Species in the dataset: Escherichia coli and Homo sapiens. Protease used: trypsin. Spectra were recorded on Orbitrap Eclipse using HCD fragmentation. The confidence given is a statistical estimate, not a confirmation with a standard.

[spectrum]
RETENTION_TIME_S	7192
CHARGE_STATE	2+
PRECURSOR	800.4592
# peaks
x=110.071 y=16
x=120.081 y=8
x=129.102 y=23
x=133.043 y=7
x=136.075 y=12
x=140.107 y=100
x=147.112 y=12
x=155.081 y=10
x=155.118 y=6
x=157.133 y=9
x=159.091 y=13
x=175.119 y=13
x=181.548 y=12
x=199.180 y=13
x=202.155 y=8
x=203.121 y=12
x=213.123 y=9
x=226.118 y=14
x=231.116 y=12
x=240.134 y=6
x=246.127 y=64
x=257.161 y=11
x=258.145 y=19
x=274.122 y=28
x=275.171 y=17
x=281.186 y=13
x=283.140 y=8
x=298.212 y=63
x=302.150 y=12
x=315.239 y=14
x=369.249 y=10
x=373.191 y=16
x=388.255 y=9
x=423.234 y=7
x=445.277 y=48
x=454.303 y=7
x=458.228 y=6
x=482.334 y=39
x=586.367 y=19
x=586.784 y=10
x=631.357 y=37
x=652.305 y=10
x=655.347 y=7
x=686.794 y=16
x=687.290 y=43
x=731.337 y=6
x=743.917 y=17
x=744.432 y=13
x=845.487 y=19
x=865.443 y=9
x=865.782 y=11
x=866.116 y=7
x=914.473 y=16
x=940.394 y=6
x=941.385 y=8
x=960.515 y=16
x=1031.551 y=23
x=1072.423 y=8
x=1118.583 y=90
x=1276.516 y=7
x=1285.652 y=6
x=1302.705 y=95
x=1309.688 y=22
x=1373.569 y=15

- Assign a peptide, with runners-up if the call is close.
  1) LK(+56.03)K(+56.03)SADTLWGIQK | 90%

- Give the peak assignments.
  1302.71 = y11 | 1118.58 = y10 | 298.21 = b2 | 445.28 = y4 | 482.33 = b3 | 631.36 = y5 | 1031.55 = y9 | 129.10 = y1-H2O | 258.15 = y2-NH3 | 845.49 = y7 | 743.92 = y12^2 | 275.17 = y2 | 960.52 = y8 | 159.09 = imm W | 281.19 = b2-NH3 | 147.11 = y1 | 257.16 = y2-H2O | 369.25 = int K(+56.03)K(+56.03) | 388.26 = y3 | 458.23 = int K(+56.03)SAD

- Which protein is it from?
  L-lactate dehydrogenase A chain (LDHA, P00338, Homo sapiens), residues 316 to 328.

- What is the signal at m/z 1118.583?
  Ion: y10. m/z: 1118.583. Corresponds to the last 10 residues (SADTLWGIQK), charge 1+.